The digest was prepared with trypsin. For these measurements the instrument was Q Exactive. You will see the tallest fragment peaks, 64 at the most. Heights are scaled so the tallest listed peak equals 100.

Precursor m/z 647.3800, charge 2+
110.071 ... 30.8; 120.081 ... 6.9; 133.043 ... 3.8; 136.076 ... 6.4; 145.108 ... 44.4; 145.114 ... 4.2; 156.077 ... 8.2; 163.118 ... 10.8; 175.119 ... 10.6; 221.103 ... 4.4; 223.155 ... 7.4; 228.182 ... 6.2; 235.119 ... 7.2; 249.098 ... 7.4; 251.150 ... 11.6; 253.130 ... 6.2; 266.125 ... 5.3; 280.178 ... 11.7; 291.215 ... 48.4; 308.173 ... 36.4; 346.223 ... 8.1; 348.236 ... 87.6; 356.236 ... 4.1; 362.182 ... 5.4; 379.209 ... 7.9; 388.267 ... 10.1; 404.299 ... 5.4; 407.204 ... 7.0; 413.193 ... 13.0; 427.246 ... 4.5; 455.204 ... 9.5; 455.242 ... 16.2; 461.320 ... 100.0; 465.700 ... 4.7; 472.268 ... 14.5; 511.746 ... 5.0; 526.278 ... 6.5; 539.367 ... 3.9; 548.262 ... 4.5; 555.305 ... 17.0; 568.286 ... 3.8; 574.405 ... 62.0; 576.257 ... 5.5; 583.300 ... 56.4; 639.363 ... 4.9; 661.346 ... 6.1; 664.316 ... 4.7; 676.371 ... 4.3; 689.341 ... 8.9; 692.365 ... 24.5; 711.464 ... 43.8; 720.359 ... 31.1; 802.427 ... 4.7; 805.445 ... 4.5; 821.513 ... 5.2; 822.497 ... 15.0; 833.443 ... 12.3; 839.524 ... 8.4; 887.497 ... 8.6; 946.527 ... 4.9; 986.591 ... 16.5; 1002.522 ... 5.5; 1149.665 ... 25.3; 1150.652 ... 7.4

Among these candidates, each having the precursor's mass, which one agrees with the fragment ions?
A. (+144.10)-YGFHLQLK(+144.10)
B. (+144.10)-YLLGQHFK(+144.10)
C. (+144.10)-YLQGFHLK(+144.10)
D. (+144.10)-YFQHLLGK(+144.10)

Best fit: D

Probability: 99%
Fragment ions: 461.32 -> y3 | 348.24 -> y2 | 574.41 -> y4 | 583.30 -> b3 | 291.22 -> y1 | 145.11 -> intact tag | 711.46 -> y5 | 308.17 -> b1 | 720.36 -> b4 | 110.07 -> H immonium | 692.37 -> a4 | 555.31 -> a3 | 986.59 -> y7 | 455.24 -> b2 | 822.50 -> y6-17 | 413.19 -> FQH internal | 833.44 -> b5 | 280.18 -> a1 | 251.15 -> HL internal | 839.52 -> y6 | 379.21 -> QHL internal | 223.16 -> HL-28 internal | 120.08 -> F immonium | 526.28 -> FQHL internal | 136.08 -> Y immonium | 266.13 -> QH internal | 946.53 -> b6 | 805.45 -> a5 | 427.25 -> a2 | 356.24 -> y5^2